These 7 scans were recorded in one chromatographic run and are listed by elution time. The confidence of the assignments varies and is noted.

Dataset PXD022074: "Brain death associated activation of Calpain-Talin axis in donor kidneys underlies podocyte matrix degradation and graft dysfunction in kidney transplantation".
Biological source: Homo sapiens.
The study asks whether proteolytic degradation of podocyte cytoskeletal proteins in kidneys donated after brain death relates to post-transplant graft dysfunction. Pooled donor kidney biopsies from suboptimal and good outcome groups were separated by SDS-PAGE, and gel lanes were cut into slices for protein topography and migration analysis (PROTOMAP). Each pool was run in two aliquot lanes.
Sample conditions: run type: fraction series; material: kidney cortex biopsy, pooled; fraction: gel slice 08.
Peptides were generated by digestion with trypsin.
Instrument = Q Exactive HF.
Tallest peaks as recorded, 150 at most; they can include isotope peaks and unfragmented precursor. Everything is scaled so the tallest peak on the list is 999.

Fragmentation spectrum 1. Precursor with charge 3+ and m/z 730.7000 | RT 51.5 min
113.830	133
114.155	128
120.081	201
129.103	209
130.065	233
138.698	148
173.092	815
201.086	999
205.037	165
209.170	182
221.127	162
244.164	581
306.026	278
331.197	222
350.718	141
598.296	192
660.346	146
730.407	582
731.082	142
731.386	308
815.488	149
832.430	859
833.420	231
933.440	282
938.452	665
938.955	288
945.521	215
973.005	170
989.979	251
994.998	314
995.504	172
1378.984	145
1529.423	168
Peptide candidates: {"AELGNSRDWSQITAEVTSPK selected as M+1": "90%"}
Marked peaks:
129.103 → y1-H2O
173.092 → a2
201.086 → b2
244.164 → y2
331.197 → y3
660.346 → y6
832.430 → y8
938.452 → y17^2+
938.955 → y17^2+ iso1
945.521 → y9
994.998 → y18^2+
995.504 → y18^2+ iso1

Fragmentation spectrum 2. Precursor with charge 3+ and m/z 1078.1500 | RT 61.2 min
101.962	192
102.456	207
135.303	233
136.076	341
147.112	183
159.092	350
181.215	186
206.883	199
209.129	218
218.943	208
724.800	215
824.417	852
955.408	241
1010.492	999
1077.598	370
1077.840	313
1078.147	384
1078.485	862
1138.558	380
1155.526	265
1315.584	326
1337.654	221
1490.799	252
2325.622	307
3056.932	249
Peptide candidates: {"VDWDDRWINDVEDSYGQQWTYEQRK selected as M+1": "40%", "VDWDDRWIN[+0.9840]DVEDSYGQQWTYEQRK": "10%", "something unlisted": "50%"}
The 1 Da shift has two readings: isotope or deamidation.
Marked peaks (top candidate):
136.076 → immonium Y
147.112 → y1
159.092 → immonium W
824.417 → y6
955.408 → b7-H2O
1010.492 → y7
1138.558 → y8
1315.584 → b10

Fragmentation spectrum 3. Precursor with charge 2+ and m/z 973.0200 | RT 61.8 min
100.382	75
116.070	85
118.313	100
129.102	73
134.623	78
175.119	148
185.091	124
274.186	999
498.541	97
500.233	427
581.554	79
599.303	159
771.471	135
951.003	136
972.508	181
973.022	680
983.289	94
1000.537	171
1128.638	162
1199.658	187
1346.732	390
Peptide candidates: {"[+26.0157]-TGISDVFAKNDLAVVDVR": "85%", "something unlisted": "15%"}
Marked peaks:
175.119 → y1
185.091 → b2
274.186 → y2
500.233 → b5
599.303 → b6
771.471 → y7
973.022 → prec^2+
1000.537 → y9
1128.638 → y10
1199.658 → y11
1346.732 → y12

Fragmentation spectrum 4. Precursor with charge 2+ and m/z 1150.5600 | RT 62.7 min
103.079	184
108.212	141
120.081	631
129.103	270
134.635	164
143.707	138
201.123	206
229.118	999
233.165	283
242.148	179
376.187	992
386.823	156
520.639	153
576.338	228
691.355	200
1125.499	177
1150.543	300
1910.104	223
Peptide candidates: {"EVFIQTLDDLTWM[+15.9949]DAETKK selected as M+1": "50%", "something unlisted": "50%"}
Marked peaks:
120.081 → immonium F
129.103 → y1-H2O
201.123 → a2
229.118 → b2
242.148 → internal-IQ
376.187 → b3
576.338 → y5
691.355 → y6

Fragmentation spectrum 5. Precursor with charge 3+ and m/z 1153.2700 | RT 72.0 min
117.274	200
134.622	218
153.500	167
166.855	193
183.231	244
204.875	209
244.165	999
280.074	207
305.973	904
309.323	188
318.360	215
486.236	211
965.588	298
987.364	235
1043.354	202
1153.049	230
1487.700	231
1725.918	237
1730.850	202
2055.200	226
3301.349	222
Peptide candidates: {"MLLRLPAAVSTLQEMAPGTTFNPVIGDSSVDPK selected as M+2": "55%", "something unlisted": "45%"}
Marked peaks:
244.165 → y2
965.588 → b9
1725.918 → b16
1730.850 → y17

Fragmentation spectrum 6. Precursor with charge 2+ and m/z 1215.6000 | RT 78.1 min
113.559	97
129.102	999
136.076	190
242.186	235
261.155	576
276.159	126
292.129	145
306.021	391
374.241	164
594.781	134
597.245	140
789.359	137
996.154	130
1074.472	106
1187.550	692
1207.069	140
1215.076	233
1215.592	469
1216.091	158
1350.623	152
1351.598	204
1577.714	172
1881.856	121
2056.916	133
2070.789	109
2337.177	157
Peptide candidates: {"NVVFIDM[+15.9949]GHSAYQVLVC[+57.0215]AFNK selected as M+2": "60%", "KNIFESFVDYVAVEQLDGDNK": "15%", "something unlisted": "25%"}
Another sequence also explains some of the peaks.
Marked peaks (top candidate):
129.102 → y1-H2O
136.076 → immonium Y
261.155 → y2
789.359 → b14^2+
1187.550 → b11
1350.623 → b12
1577.714 → b14

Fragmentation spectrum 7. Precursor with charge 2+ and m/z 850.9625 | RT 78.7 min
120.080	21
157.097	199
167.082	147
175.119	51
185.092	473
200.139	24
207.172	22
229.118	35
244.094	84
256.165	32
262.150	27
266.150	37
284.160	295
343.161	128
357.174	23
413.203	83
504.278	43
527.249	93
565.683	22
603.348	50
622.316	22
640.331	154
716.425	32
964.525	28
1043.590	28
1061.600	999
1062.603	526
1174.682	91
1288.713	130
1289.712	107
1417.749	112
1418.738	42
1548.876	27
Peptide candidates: {"[+42.0106]-AAVENLPTFLVELSR": "85%", "something unlisted": "15%"}
Marked peaks:
120.080 → immonium F
157.097 → a2
167.082 → b2-H2O
175.119 → y1
185.092 → b2
229.118 → internal-VE
244.094 → internal-EN
256.165 → a3
262.150 → y2
266.150 → b3-H2O
284.160 → b3
343.161 → internal-VEN
413.203 → b4
504.278 → y4
527.249 → b5
603.348 → y5
622.316 → b6-H2O
640.331 → b6
716.425 → y6
1043.590 → y9-H2O
1061.600 → y9
1062.603 → y9 iso1
1174.682 → y10
1288.713 → y11
1289.712 → y11 iso1